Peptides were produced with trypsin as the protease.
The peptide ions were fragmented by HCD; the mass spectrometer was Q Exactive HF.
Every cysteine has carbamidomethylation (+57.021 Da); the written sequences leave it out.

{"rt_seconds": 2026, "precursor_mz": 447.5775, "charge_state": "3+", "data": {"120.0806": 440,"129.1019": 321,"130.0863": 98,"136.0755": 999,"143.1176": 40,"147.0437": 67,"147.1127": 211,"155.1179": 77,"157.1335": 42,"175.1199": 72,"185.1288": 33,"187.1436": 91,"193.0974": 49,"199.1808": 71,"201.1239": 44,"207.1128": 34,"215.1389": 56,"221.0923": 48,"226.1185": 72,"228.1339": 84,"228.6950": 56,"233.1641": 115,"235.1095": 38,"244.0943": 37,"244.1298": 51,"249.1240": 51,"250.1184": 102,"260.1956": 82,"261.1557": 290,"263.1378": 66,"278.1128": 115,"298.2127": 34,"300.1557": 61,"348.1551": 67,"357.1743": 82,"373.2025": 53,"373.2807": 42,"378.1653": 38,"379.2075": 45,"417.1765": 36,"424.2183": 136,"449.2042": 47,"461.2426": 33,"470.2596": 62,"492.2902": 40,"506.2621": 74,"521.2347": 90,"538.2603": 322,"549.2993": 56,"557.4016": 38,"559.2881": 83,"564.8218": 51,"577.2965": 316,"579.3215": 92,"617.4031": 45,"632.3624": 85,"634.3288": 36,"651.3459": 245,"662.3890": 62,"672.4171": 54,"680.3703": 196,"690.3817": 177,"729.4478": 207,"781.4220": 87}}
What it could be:
#1 KTFEALLNYNK (0.99)
Mods: none
Formula: C62H97N15O18
Calculated mass: 1339.7136 Da
Precursor mass error: -2.2 ppm
Share of listed intensity explained: 66%
Bond coverage: 7 of 10
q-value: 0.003
Order taken from the database: K1-E4
Interpreted peaks: y1 = 147.1127; y2 = 261.1557; y3 = 424.2183; y4 = 538.2603; y5 = 651.3459; b4 = 506.2621; b5 = 577.2965; b6 = 690.3817; y1-H2O = 129.1019; y1-NH3 = 130.0863; y2-NH3 = 244.1298; y4-NH3 = 521.2347; b5-H2O = 559.2881; a5 = 549.2993; a6 = 662.3890; internal-AL-CO = 157.1335; internal-AL = 185.1288; internal-LN = 228.1339; internal-TF = 249.1240; internal-NY-CO = 250.1184; internal-NY = 278.1128; internal-ALL = 298.2127; internal-FEA = 348.1551; internal-TFE = 378.1653; internal-TFEA = 449.2042; internal-FEAL = 461.2426; imm F = 120.0806; imm Y = 136.0755